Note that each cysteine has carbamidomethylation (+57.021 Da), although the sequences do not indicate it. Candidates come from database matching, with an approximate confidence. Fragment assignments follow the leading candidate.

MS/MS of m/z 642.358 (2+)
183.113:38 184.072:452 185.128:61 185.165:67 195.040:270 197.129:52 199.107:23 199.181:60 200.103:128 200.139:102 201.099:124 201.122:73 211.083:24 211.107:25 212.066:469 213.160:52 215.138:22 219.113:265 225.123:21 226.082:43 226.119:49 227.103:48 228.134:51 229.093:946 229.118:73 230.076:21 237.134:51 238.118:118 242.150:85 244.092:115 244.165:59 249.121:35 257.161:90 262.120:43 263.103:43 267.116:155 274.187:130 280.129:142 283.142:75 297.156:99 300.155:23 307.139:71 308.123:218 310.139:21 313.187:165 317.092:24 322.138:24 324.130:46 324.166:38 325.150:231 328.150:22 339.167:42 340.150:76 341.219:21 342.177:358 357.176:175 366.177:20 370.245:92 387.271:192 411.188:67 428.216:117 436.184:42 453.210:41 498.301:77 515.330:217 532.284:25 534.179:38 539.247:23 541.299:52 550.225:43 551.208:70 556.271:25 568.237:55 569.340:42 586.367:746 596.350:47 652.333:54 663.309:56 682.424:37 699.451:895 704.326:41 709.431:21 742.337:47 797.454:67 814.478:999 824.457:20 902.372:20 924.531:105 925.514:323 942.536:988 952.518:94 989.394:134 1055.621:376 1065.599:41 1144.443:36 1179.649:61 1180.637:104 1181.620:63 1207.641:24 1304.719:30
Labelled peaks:
y2 274.187
y3 387.271
y4 515.330
y5 586.367
y6 699.451
y7 814.478
y8 942.536
y9 1055.621
b2 229.093
b3 342.177
y2-NH3 257.161
y3-NH3 370.245
y4-NH3 498.301
y5-NH3 569.340
y6-NH3 682.424
y7-NH3 797.454
y8-H2O 924.531
y8-NH3 925.514
b2-H2O 211.083
b2-NH3 212.066
b3-H2O 324.166
b3-NH3 325.150
b4-NH3 453.210
b5-NH3 568.237
a2 201.099
IA internal 185.128
LV-CO internal 185.165
AQ internal 200.103
NL-CO internal 200.139
DI-CO internal 201.122
LV internal 213.160
NL internal 228.134
DI internal 229.118
LQ internal 242.150
QD internal 244.092
DIA internal 300.155
IAQ internal 313.187
QLV internal 341.219
LQD internal 357.176
QDIA internal 428.216
Sequence: NNLQDIAQLVR
ID confidence: 0.99
Modifications: none
Chemical formula: C54H94N18O18
Calculated mass: 1282.6993 Da
Intensity explained: 69%
Bond coverage: 8 of 10
Source protein: Uncharacterized protein (LMXM_30_1000, E9B1P7)
Species: Leishmania mexicana
Observed mass: 1282.701 Da
Order taken from the database: V10-R11

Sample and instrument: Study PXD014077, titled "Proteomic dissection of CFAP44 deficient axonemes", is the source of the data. Origin (species): Leishmania mexicana MHOM/GT/2001/U1103. The proteins were cleaved with trypsin. Mass spectrometer Q Exactive, fragmentation HCD.